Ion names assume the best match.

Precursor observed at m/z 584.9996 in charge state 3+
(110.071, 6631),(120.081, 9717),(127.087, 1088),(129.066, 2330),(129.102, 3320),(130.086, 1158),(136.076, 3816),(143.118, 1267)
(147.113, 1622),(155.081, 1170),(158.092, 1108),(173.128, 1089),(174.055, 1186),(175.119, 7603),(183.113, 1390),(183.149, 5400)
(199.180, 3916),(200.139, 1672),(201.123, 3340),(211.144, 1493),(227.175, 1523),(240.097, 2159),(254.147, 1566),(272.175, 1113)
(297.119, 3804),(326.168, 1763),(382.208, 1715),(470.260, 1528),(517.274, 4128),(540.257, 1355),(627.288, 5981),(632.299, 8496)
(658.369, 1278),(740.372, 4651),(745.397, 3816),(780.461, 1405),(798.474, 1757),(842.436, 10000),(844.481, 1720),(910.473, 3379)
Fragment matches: 158.09 (y1-NH3); 175.12 (y1); 199.18 (a2); 227.18 (b2); 326.17 (internal-PID); 470.26 (b4); 517.27 (y4); 632.30 (y5); 780.46 (b7-H2O); 798.47 (b7); 842.44 (y7)
Candidate: LLQDKISIPIDLNDR
Confidence in the match: confident
Other possibilities: none
PTMs: none
Formula: C77H133N21O25
Monoisotopic mass: 1751.9781 Da
Precursor error: -0.7 ppm
Bonds covered: 7 of 14
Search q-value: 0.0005
Taxon: Spodoptera frugiperda
Order not fixed by the main ion series: Q3-D4, K5-S7, P9-I10, L12-D14

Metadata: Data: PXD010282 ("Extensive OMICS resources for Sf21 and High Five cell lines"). Organisms in this study: Spodoptera frugiperda and Trichoplusia ni. Sample details: strain: Sf21; material: cells; extract: tryptic peptides, high pH reversed-phase prefractionated; method: MaxQuant Andromeda peak list, HCD FTMS. Digest: trypsin. Peaks come from MaxQuant's processed lists, in which most multiply charged fragments are given as 1+.